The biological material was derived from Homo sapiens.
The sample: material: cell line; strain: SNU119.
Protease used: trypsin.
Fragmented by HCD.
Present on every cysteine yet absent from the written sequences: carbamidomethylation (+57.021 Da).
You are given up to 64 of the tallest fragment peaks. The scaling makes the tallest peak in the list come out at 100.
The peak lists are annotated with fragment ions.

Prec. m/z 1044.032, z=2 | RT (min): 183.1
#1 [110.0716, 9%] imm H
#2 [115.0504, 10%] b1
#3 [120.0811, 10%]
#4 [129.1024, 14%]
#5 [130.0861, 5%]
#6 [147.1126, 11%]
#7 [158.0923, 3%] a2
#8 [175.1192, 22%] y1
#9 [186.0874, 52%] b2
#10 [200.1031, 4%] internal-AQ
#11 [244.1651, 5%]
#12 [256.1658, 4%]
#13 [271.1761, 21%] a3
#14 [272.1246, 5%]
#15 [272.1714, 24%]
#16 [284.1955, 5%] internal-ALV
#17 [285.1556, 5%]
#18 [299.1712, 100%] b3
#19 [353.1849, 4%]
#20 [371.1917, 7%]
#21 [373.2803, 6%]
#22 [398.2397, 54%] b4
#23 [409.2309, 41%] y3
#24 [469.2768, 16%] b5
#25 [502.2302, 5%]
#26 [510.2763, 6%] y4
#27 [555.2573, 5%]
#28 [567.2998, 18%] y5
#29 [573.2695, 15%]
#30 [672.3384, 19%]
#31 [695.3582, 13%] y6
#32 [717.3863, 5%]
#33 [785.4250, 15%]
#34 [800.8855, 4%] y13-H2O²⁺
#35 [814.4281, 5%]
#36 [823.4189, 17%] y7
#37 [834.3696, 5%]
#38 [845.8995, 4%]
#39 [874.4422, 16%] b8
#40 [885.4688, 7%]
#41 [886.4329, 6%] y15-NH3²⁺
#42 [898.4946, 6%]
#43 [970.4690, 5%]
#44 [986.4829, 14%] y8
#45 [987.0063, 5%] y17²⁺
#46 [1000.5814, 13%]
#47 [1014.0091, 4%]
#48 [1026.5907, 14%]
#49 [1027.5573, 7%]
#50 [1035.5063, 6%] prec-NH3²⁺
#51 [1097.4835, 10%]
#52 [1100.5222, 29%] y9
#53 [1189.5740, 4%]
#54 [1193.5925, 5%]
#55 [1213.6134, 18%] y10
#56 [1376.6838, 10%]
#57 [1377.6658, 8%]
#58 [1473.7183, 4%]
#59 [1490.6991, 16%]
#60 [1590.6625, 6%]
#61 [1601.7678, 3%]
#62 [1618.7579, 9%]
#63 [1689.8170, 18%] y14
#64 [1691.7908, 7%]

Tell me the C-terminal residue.
Arginine, written R.

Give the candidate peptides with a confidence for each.
[+43.0058]-AALVAQNYINYQQGTPHR 99%

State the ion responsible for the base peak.
The signal at m/z 299.1712 is annotated b3: the first 3 residues (AAL), charge 1+.

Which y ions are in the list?
y1, y3, y4, y5, y6, y7, y8, y9, y10, y14 and y17.

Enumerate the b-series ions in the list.
b1, b2, b3, b4, b5 and b8.